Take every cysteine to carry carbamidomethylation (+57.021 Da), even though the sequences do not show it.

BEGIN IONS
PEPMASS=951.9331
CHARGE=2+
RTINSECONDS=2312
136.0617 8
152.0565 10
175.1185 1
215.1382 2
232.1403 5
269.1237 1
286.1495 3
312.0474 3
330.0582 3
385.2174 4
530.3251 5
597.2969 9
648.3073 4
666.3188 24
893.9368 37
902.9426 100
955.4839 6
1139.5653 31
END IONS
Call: ERVPDS[+79.9663]PSPAPSLEEGR
Probability: 90%
Chemical formula: C76H124N23O32P; Calculated mass: 1901.8520 Da; Intensity explained: 72%; Bonds covered: 7 of 16; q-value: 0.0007; Order not fixed by the main ion series: E1-R2, P4-D5, P7-S8, P9-E15
Interpreted peaks: [(175.12, "y1"), (232.14, "y2"), (269.12, "b2-NH3"), (286.15, "b2"), (385.22, "b3"), (597.30, "b5"), (666.32, "b6-H3PO4"), (902.94, "prec-H3PO4++"), (955.48, "y9"), (1139.57, "y11")]

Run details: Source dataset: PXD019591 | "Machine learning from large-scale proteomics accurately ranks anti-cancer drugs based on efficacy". Source organism: Homo sapiens. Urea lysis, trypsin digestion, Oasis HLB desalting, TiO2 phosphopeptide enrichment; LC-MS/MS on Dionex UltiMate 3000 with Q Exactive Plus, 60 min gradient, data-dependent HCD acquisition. Conditions of this sample: material: cancer cell line. Peptides were produced with trypsin as the protease. Data acquired on Q Exactive Plus.